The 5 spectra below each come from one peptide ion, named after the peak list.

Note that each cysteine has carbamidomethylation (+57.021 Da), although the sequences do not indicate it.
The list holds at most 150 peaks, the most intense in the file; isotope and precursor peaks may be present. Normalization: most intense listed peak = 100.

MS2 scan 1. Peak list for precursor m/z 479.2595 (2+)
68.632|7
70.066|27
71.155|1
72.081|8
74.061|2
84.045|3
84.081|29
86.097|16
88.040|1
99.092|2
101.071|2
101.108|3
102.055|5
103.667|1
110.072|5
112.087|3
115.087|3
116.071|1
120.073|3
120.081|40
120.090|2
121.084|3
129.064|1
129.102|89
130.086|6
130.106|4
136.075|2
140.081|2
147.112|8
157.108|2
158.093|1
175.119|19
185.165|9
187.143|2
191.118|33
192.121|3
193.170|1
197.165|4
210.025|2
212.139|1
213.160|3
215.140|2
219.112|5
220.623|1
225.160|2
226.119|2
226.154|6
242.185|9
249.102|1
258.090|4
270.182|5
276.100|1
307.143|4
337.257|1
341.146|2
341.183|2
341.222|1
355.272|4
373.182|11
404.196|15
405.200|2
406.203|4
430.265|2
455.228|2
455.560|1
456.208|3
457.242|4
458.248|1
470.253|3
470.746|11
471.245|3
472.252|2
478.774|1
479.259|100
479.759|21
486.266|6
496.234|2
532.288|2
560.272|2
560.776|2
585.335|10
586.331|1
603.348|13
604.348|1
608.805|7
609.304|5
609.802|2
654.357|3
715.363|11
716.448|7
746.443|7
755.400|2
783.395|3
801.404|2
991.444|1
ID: RTDLPAER (prob. 95%)
Modified residues: none | Elemental formula: C39H68N14O14 | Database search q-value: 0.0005
Peak annotations:
479.26 precursor^2+
70.07 imm P
479.76 precursor^2+ isotope
175.12 y1
86.10 imm L/I
373.18 b3
470.75 precursor-17^2+
585.34 y5
486.27 b4
102.06 imm E
470.25 precursor-18^2+
783.40 b7
471.25 precursor-17^2+ isotope
84.05 imm E-18
654.36 b6
112.09 imm R-17
157.11 y1-18
74.06 imm T
455.23 y4-17
801.40 y7
755.40 a7
158.09 y1-17
88.04 imm D

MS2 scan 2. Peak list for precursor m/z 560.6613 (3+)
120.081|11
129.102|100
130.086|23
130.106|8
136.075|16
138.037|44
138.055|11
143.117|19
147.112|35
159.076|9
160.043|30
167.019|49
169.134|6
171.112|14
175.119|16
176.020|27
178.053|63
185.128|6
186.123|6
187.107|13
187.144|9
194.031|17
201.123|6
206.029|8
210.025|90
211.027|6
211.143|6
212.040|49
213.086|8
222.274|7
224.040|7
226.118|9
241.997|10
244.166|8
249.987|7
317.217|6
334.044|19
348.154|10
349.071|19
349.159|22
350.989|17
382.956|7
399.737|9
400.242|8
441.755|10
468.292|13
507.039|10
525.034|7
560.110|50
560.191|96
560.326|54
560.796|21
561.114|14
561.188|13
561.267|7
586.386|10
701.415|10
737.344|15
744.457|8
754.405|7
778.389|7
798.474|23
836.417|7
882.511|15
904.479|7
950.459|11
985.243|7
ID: KPIKNVSDPDVVAVAK (prob. 90%)
Modified residues: none | Elemental formula: C75H130N20O23 | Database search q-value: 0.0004
Peak annotations:
129.10 y1-18
147.11 y1
798.47 y8
130.09 y1-17
882.51 b8
701.42 y7
441.76 b8^2+
586.39 y6
399.74 y8^2+
244.17 y5^2+
400.24 y8^2+ isotope
130.11 y1-18 isotope
317.22 y3
201.12 y2-17

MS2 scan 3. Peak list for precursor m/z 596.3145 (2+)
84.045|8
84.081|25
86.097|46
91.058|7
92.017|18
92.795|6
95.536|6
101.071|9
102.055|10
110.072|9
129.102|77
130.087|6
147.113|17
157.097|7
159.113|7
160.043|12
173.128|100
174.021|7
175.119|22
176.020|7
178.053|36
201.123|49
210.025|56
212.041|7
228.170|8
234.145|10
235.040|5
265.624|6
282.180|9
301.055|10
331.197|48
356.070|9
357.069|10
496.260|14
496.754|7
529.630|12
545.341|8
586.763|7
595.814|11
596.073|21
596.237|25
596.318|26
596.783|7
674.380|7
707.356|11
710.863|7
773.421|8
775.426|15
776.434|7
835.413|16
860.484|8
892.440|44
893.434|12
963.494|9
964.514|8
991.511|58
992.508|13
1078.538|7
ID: LSVGGASSTTPSK (prob. 99%)
Modified residues: none | Elemental formula: C49H86N14O20 | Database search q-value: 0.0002
Peak annotations:
173.13 a2
129.10 y1-18
991.51 y11
201.12 b2
331.20 y3
86.10 imm L/I
892.44 y10
596.32 precursor^2+
84.08 imm K-17
147.11 y1
835.41 y9
496.26 y11^2+
992.51 y11 isotope
707.36 y7
234.15 y2
282.18 b3-18
1078.54 y12
157.10 internal VG
130.09 y1-17

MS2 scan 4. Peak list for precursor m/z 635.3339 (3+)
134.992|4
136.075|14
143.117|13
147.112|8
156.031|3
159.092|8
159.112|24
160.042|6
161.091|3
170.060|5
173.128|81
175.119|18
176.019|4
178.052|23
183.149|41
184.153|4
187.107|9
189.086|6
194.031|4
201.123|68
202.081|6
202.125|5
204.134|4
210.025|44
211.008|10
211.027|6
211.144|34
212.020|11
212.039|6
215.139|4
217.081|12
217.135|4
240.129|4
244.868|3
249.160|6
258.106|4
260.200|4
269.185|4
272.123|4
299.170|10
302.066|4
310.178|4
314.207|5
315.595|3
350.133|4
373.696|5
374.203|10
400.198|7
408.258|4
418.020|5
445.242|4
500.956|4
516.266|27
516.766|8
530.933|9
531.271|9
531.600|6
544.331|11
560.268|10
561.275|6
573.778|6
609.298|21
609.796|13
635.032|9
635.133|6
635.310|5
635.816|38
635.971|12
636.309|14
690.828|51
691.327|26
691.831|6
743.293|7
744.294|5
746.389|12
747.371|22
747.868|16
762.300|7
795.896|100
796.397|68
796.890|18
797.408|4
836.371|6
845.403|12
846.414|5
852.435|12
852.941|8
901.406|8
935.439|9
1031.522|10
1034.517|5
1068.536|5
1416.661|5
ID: SLLPLYADIGDSDNVRR (prob. 99%)
Modified residues: none | Elemental formula: C82H134N24O28 | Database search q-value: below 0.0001
Peak annotations:
795.90 y14^2+
173.13 a2
201.12 b2
796.40 y14^2+ isotope
690.83 y12^2+
183.15 internal LP-28
211.14 internal LP
516.27 y9^2+
691.33 y12^2+ isotope
747.37 y13^2+
609.30 y11^2+
175.12 y1
747.87 y13^2+ isotope
136.08 imm Y
609.80 y11^2+ isotope
746.39 y6
852.44 y15^2+
544.33 y4
1031.52 y9
560.27 internal PLYAD
530.93 y14^3+
531.27 y14^3+ isotope
516.77 y9^2+ isotope
901.41 y8-17
852.94 y15^2+ isotope
573.78 y10^2+
561.28 internal PLYAD isotope
691.83 y12^2+ 2nd isotope
202.13 b2 isotope
373.70 y6^2+
314.21 b3
184.15 internal LP-28 isotope
445.24 internal PLYA
350.13 internal YAD

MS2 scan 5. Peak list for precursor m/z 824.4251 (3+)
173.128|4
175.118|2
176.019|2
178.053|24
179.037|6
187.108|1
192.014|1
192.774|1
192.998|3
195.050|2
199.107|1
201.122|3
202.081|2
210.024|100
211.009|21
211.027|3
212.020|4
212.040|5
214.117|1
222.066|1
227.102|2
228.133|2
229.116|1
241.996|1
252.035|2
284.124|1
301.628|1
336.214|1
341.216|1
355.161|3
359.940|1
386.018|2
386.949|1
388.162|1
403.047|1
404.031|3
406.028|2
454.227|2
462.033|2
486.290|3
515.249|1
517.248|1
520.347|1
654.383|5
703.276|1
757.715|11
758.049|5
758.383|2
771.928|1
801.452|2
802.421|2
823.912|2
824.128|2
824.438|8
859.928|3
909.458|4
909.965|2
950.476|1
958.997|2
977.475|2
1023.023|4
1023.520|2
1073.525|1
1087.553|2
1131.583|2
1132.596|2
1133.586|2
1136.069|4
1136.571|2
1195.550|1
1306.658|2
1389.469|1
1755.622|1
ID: SIPEGAVVCNVEHHVGDRGVLAR (prob. 90%)
Modified residues: only the fixed ones | Elemental formula: C104H171N35O33S | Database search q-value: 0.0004
Peak annotations:
757.72 y21^3+
758.05 y21^3+ isotope
1023.02 y19^2+
909.46 y16^2+
1136.07 y21^2+
173.13 a2
859.93 y15^2+
201.12 b2
909.97 y16^2+ isotope
1136.57 y21^2+ isotope
1023.52 y19^2+ isotope
959.00 y17^2+
1087.55 y20^2+
175.12 y1
758.38 y21^3+ 2nd isotope
950.48 y17-17^2+
336.21 y6^2+

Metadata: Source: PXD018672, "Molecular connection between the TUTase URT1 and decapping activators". The sample was taken from Arabidopsis thaliana. Digest: trypsin.